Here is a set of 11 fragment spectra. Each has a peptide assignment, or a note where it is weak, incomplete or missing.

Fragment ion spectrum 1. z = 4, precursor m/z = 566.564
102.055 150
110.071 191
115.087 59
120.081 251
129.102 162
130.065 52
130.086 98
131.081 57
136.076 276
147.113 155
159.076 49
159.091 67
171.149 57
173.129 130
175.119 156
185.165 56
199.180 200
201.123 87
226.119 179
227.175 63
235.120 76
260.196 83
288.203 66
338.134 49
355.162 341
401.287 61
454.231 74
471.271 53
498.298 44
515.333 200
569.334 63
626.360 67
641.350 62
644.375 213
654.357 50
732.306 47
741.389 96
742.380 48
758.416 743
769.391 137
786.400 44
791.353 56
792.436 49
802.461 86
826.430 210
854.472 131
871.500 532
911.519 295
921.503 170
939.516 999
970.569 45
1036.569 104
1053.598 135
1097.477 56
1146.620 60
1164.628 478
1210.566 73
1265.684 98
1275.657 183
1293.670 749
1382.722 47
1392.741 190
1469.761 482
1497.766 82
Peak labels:
- y1, 175.119
- y2, 288.203
- y3, 401.287
- y4, 515.333
- y5, 644.375
- y6, 758.416
- y7, 871.500
- y8, 970.569
- b2, 235.120
- b5, 641.350
- b7, 826.430
- b8, 939.516
- b9, 1036.569
- b10, 1164.628
- b11, 1293.670
- b12, 1392.741
- y5-H2O, 626.360
- y6-NH3, 741.389
- y7-NH3, 854.472
- y11-NH3++, 654.357
- b8-H2O, 921.503
- b10-H2O, 1146.620
- b11-H2O, 1275.657
- a8, 911.519
- a11, 1265.684
- internal LL-CO, 199.180
- internal PQ, 226.119
- internal LL, 227.175
- internal PQE, 355.162
- internal PQEV, 454.231
- Imm-E, 102.055
- Imm-H, 110.071
What it could be:
  HPIK[Formyl]HQGLPQEVLNENLLR | 0.85
PTMs: formylation on K4; Chemical formula: C100H163N31O29; Calculated monoisotopic mass: 2262.2233 Da; Organism: Bos taurus

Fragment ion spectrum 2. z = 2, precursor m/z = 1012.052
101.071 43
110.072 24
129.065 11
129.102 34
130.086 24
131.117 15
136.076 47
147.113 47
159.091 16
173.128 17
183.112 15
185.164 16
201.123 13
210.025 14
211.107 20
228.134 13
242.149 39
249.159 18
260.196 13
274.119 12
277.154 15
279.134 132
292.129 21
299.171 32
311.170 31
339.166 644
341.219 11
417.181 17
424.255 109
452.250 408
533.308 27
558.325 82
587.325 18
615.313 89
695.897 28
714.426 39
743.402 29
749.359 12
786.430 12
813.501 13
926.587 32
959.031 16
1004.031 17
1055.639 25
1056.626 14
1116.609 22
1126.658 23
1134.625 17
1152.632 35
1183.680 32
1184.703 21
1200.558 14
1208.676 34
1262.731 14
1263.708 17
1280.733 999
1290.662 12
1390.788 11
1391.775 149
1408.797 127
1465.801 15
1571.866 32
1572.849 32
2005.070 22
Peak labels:
- y1, 147.113
- y6, 558.325
- y7, 714.426
- y8, 813.501
- y9, 926.587
- y10, 1055.639
- y11, 1126.658
- y12, 1183.680
- b2, 228.134
- b13, 1465.801
- y1-H2O, 129.102
- y1-NH3, 130.086
- b2-NH3, 211.107
- b3-NH3, 339.166
- b4-NH3, 452.250
- a1, 101.071
- internal VQL, 341.219
What it could be:
  QVQLQQS[Formyl]GAELVRPGASVK | 0.75

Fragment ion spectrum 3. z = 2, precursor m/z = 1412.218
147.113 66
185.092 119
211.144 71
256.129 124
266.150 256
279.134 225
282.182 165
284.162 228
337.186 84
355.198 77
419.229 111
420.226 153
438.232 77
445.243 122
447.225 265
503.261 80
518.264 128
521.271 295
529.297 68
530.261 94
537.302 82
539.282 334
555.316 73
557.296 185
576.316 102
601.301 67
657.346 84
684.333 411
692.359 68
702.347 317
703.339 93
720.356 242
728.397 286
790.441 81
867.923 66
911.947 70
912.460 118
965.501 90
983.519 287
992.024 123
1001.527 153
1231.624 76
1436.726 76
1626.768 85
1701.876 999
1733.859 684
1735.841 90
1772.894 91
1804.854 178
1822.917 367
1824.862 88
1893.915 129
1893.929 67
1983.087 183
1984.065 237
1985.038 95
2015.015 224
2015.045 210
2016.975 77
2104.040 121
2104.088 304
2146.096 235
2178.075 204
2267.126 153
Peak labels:
- y1, 147.113
- y5, 576.316
- y7, 790.441
- y15, 1436.726
- b6, 557.296
- b7, 720.356
- b17, 1701.876
- b2-H2O, 185.092
- b3-H2O, 256.129
- b6-H2O, 539.282
- b7-H2O, 702.347
- a6, 529.297
- a7, 692.359
- internal PSV-H2O, 266.150
- internal PSV, 284.162
- internal APSV, 355.198
- internal PSVY, 447.225
What it could be:
  TTAPSVYPLVPVC[Carbamidomethyl]GGTTGSSVTLGC[Carbamidomethyl]LVK with an M+2 precursor | 0.85
PTMs: carbamidomethylation on C13 and carbamidomethylation on C25; Chemical formula: C123H205N31O40S2; Calculated monoisotopic mass: 2820.4402 Da; Organism: Mus musculus

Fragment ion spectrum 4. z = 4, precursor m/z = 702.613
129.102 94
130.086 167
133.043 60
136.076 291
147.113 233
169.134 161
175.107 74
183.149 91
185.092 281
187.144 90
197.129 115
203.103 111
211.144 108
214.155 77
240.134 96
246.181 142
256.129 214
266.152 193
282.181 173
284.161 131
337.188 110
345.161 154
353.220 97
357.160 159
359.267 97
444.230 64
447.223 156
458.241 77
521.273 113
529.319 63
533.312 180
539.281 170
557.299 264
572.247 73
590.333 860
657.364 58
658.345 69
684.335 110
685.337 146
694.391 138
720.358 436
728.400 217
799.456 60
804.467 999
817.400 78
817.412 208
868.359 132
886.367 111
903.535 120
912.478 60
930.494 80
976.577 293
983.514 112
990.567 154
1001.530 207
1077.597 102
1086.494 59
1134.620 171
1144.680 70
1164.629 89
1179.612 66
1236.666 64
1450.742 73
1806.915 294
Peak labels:
- y1, 147.113
- y2, 246.181
- y3, 359.267
- y4, 533.312
- y5, 590.333
- y7, 804.467
- y8, 903.535
- y9, 990.567
- y10, 1077.597
- y11, 1134.620
- y18, 1806.915
- b2, 203.103
- b6, 557.299
- b7, 720.358
- b8, 817.412
- b9, 930.494
- b10, 1001.530
- y1-H2O, 129.102
- y1-NH3, 130.086
- b2-H2O, 185.092
- b3-H2O, 256.129
- b6-H2O, 539.281
- b9-H2O, 912.478
- b10-H2O, 983.514
- a2, 175.107
- internal PV-CO, 169.134
- internal PL-CO, 183.149
- internal PV, 197.129
- internal PL, 211.144
- internal PSV-H2O, 266.152
- internal PLA, 282.181
- internal PSV, 284.161
- internal LGC[Propionamide], 345.161
- internal PVC[Carbamidomethyl], 357.160
- internal GC[Propionamide]LV, 444.230
- internal PSVY, 447.223
- internal LGC[Propionamide]L, 458.241
- internal PVC[Carbamidomethyl]GGT, 572.247
- internal PSVYPL, 657.364
- Imm-C(cam), 133.043
- Imm-Y, 136.076
What it could be:
  TTAPSVYPLAPVC[Carbamidomethyl]GGTTGSSVTLGC[Propionamide]LVK | 0.90
PTMs: carbamidomethylation on C13 and propionamide on C25; Chemical formula: C122H203N31O40S2; Calculated monoisotopic mass: 2806.4245 Da

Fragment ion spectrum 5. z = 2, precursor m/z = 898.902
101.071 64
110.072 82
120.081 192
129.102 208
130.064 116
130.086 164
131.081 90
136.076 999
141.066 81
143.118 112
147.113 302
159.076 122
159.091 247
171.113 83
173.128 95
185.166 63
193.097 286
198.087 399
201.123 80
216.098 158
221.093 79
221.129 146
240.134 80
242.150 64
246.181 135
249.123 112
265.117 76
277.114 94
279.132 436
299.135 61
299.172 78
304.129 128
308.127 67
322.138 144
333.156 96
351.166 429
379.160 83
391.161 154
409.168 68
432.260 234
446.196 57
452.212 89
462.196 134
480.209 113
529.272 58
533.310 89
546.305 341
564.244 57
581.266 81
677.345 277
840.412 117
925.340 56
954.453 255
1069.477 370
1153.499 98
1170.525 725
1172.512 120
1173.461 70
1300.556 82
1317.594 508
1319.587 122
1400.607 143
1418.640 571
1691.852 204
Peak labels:
- y1, 147.113
- y2, 246.181
- y3, 432.260
- y4, 546.305
- y7, 954.453
- y8, 1069.477
- y9, 1170.525
- y10, 1317.594
- y11, 1418.640
- b2, 159.076
- b3, 216.098
- b4, 379.160
- b5, 480.209
- y1-H2O, 129.102
- y1-NH3, 130.086
- y4-NH3, 529.272
- y9-NH3, 1153.499
- y10-NH3, 1300.556
- b2-H2O, 141.066
- b3-H2O, 198.087
- b5-H2O, 462.196
- a2, 131.081
- a4, 351.166
- a5, 452.212
- internal GY-CO, 193.097
- internal GY, 221.093
- internal TF-CO, 221.129
- internal TF, 249.123
- internal YT, 265.117
- internal GYT-H2O, 304.129
- internal SGY, 308.127
- internal GYT, 322.138
- internal SGYT, 409.168
- Imm-F, 120.081
- Imm-Y, 136.076
- Imm-W, 159.091
What it could be:
  ASGYTFTDYGM[Carbamidomethyl]NWVK | 0.40
  ASGYTFTD[Carbamidomethyl]YGMNWVK | 0.10
The site of the modification is ambiguous.

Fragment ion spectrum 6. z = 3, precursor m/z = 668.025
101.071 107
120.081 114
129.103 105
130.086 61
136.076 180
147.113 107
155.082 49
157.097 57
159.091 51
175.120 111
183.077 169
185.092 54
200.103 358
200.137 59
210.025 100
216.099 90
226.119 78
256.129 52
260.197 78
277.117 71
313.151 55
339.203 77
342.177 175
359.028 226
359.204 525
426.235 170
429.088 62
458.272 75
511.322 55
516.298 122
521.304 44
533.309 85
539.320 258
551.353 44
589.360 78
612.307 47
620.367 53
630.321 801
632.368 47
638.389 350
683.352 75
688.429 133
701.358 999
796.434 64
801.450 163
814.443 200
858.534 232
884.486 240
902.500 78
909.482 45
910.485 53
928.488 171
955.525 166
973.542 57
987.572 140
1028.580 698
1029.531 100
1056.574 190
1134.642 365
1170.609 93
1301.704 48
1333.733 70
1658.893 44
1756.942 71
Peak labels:
- y1, 175.120
- y3, 359.204
- y4, 458.272
- y6, 630.321
- y7, 701.358
- y8, 814.443
- y9, 928.488
- y10, 1029.531
- b2, 185.092
- b3, 313.151
- b4, 426.235
- b5, 539.320
- b6, 638.389
- b7, 801.450
- b8, 902.500
- b9, 973.542
- b12, 1301.704
- y3-NH3, 342.177
- y6-H2O, 612.307
- y7-H2O, 683.352
- y8-H2O, 796.434
- b5-H2O, 521.304
- b8-H2O, 884.486
- b9-H2O, 955.525
- b10-H2O, 1056.574
- b11-H2O, 1170.609
- a2, 157.097
- a5, 511.322
- internal TN, 216.099
- internal PQ, 226.119
- internal PQL, 339.203
- internal PQLLV, 551.353
- Imm-Q, 101.071
- Imm-Y, 136.076
What it could be:
  SPQLLVYTATNLADGVPSR | 0.75

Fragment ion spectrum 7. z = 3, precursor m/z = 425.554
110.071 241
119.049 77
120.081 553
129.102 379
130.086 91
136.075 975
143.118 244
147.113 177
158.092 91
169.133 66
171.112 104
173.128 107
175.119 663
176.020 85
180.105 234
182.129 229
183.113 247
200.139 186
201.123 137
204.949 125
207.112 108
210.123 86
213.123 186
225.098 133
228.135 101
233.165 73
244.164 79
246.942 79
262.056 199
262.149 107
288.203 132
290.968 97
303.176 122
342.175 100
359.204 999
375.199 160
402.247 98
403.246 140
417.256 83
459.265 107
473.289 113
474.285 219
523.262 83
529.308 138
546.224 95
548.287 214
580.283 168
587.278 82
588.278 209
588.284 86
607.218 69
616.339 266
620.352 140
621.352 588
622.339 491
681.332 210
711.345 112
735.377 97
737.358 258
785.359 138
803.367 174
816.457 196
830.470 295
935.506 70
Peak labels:
- y1, 175.119
- y2, 262.149
- y3, 359.204
- y3++, 180.105
- y5, 529.308
- y6, 616.339
- y8, 816.457
- b5, 546.224
- b8, 803.367
- y1-NH3, 158.092
- y3-NH3, 342.175
- y4-NH3++, 228.135
- y9-H2O, 935.506
- b8-H2O, 785.359
- a2, 207.112
- Imm-H, 110.071
- Imm-Y, 136.075
What it could be:
  YASHSISGIPSR | 0.75

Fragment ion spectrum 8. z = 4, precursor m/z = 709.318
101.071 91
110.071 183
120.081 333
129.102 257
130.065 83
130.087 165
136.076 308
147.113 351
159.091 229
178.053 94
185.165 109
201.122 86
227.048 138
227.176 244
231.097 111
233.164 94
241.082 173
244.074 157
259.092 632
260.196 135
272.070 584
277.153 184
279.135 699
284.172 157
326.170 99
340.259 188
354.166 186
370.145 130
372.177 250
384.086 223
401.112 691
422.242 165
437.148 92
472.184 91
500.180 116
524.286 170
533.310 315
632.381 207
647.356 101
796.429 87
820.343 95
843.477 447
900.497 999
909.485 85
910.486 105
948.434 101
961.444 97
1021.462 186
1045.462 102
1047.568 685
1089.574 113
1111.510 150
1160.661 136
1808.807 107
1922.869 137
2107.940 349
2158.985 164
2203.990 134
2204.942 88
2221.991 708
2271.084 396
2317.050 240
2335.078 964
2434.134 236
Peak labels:
- y1, 147.113
- y2, 284.172
- y6, 820.343
- y7, 948.434
- y14, 1808.807
- y15++, 961.444
- y16, 2107.940
- y17, 2221.991
- y17++, 1111.510
- y18, 2335.078
- y19, 2434.134
- b2, 272.070
- b3, 401.112
- b4, 500.180
- y1-H2O, 129.102
- y1-NH3, 130.087
- y16-H2O++, 1045.462
- y17-H2O, 2203.990
- y17-NH3, 2204.942
- y18-CH4SO, 2271.084
- y18-H2O, 2317.050
- b3-NH3, 384.086
- a2, 244.074
- a4, 472.184
- internal Q[Ammonia-loss]E, 241.082
- Imm-Q, 101.071
- Imm-H, 110.071
- Imm-Y, 136.076
- Imm-W, 159.091
What it could be:
  C[Carbamidomethyl]Q[Ammonia-loss]EVINWLDRNQM[Oxidation]AEKDEYEHK | 0.75

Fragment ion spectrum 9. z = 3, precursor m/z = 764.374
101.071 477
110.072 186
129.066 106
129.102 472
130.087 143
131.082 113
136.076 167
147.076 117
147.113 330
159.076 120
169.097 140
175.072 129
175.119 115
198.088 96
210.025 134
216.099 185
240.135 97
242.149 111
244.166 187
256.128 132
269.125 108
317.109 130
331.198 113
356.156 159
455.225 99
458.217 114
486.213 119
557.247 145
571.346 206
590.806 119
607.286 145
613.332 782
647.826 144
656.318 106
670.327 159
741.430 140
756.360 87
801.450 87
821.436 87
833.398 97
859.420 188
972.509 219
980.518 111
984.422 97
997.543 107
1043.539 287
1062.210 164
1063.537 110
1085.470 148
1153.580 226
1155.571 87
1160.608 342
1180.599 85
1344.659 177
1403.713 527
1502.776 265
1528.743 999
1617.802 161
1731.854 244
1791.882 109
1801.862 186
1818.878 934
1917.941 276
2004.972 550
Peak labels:
- y1, 147.113
- y2, 244.166
- y3, 331.198
- y6, 613.332
- y7, 741.430
- y9, 997.543
- y10, 1160.608
- y12, 1403.713
- y13, 1502.776
- y14, 1617.802
- y15, 1731.854
- y16, 1818.878
- y17, 1917.941
- y18, 2004.972
- b2, 159.076
- y1-H2O, 129.102
- y1-NH3, 130.087
- y9-NH3, 980.518
- y16-NH3, 1801.862
- b3-H2O, 269.125
- b4-H2O, 356.156
- b5-H2O, 455.225
- a2, 131.082
- internal SQ-H2O, 198.088
- internal SQ, 216.099
- internal SND, 317.109
- Imm-Q, 101.071
- Imm-Y, 136.076
What it could be:
  ASQSVSNDVGWYQQKPGQSPK | 0.75

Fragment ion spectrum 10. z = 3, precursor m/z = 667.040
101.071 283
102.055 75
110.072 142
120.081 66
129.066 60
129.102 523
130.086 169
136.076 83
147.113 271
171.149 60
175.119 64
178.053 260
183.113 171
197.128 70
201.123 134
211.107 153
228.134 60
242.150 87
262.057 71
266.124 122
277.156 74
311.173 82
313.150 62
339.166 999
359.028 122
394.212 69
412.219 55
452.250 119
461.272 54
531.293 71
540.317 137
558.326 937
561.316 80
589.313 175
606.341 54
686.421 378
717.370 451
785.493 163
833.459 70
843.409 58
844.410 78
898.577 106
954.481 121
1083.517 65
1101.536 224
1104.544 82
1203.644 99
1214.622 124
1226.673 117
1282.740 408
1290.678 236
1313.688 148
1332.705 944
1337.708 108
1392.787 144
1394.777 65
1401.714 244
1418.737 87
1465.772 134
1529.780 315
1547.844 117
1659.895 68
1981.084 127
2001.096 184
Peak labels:
- y1, 147.113
- y5, 461.272
- y6, 558.326
- y7, 686.421
- y8, 785.493
- y9, 898.577
- b2, 228.134
- b10, 1101.536
- b11, 1214.622
- b12, 1313.688
- y1-H2O, 129.102
- y1-NH3, 130.086
- y6-H2O, 540.317
- b2-NH3, 211.107
- b3-NH3, 339.166
- b4-NH3, 452.250
- b10-H2O, 1083.517
- a1, 101.071
- internal PGAS, 313.150
- internal PGASV, 412.219
What it could be:
  QVQLQQPGAELVKPGASVK + a sodium ion in place of a proton (+21.982 Da) (site open) | 0.40

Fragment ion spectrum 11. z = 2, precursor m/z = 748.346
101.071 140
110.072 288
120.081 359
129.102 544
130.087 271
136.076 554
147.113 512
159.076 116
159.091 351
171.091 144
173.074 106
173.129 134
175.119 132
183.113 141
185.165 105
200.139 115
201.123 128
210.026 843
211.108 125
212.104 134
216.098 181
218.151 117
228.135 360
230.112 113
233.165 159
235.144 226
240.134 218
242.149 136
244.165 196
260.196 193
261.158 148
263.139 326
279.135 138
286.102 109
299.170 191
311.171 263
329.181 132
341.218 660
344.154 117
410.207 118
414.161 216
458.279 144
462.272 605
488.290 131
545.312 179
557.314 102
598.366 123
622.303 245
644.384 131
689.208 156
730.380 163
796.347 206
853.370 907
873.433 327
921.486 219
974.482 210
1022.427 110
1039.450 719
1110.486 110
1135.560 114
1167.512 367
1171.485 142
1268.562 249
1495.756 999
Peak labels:
- y1, 147.113
- y2, 218.151
- y4, 462.272
- y5, 622.303
- y6, 796.347
- y7, 853.370
- y8, 1039.450
- y9, 1110.486
- y10, 1167.512
- y11, 1268.562
- b2, 228.135
- b3, 329.181
- y1-H2O, 129.102
- y1-NH3, 130.087
- y2-NH3, 201.123
- y8-NH3, 1022.427
- b2-NH3, 211.108
- b3-H2O, 311.171
- a2, 200.139
- internal TGA-H2O, 212.104
- internal TGA, 230.112
- internal NTGA, 344.154
- Imm-F, 120.081
- Imm-W, 159.091
What it could be:
  LNTGAWGC[Propionamide]C[Carbamidomethyl]PFAK | 0.90
PTMs: propionamide on C8 and carbamidomethylation on C9; Chemical formula: C66H98N18O18S2; Calculated monoisotopic mass: 1494.6748 Da; Organism: Mus musculus

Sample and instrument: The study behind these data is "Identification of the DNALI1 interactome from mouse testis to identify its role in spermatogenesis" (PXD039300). The origin of the sample is Mus musculus. Peptides were produced with trypsin as the protease. Multiply charged fragments may be listed at their singly charged m/z, since the data were charge-deconvoluted.